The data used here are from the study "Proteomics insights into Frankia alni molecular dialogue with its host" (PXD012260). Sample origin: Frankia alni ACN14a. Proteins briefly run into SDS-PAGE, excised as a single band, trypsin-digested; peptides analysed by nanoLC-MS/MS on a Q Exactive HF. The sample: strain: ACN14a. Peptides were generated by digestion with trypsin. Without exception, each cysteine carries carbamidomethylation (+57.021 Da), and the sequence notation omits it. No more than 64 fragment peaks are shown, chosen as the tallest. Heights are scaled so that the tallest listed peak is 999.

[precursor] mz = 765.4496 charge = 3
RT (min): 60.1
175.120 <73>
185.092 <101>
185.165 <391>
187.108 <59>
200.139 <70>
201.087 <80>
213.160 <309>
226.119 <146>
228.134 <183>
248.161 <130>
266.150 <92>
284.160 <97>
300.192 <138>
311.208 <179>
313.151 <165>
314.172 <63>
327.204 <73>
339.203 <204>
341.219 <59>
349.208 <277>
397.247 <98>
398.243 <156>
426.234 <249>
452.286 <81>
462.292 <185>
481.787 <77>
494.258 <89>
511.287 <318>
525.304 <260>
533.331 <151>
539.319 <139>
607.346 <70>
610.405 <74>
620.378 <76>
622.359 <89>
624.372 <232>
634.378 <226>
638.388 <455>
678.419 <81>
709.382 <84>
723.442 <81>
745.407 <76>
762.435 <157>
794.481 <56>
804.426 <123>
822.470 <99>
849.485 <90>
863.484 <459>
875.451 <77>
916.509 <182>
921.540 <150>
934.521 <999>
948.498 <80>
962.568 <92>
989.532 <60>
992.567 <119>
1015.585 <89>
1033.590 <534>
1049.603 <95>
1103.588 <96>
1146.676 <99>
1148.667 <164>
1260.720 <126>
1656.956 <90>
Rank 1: IVSPAGIPSVLNLVATQTALTTK 99%
Modified residues: none
Elemental formula: C103H180N26O32
Theoretical neutral mass: 2293.3257 Da
Precursor mass error: +0.6 ppm
Bond coverage: 18 of 22
Protein match: Amino acid ABC transporter (FRAAL3532, Q0RJY5)
Order not fixed by the main ion series: I1-V2, A5-G6, P8-S9, T22-K23
What each peak is:
m/z 185.09: int(SP)
m/z 185.17: a2
m/z 187.11: int(VS)
m/z 200.14: int(LN-CO)
m/z 213.16: b2
m/z 226.12: int(PAG)
m/z 228.13: int(LN)
m/z 248.16: y2
m/z 266.15: int(VSP-H2O)
m/z 284.16: int(VSP)
m/z 300.19: b3
m/z 313.15: int(SPAG)
m/z 327.20: int(VLN)
m/z 339.20: int(PAGI)
m/z 341.22: int(LNL)
m/z 349.21: y3
m/z 397.25: b4
m/z 398.24: int(NLVA)
m/z 462.29: y4
m/z 511.29: int(PSVLN)
m/z 525.30: b6
m/z 533.33: y5
m/z 620.38: b7-H2O
m/z 624.37: int(PSVLNL)
m/z 634.38: y6
m/z 638.39: b7
m/z 745.41: y7-NH3
m/z 762.44: y7
m/z 794.48: a9
m/z 822.47: b9
m/z 863.48: y8
m/z 916.51: y9-H2O
m/z 921.54: b10
m/z 934.52: y9
m/z 1015.59: y10-H2O
m/z 1033.59: y10
m/z 1146.68: y11
m/z 1148.67: b12
m/z 1260.72: y12
m/z 1656.96: y16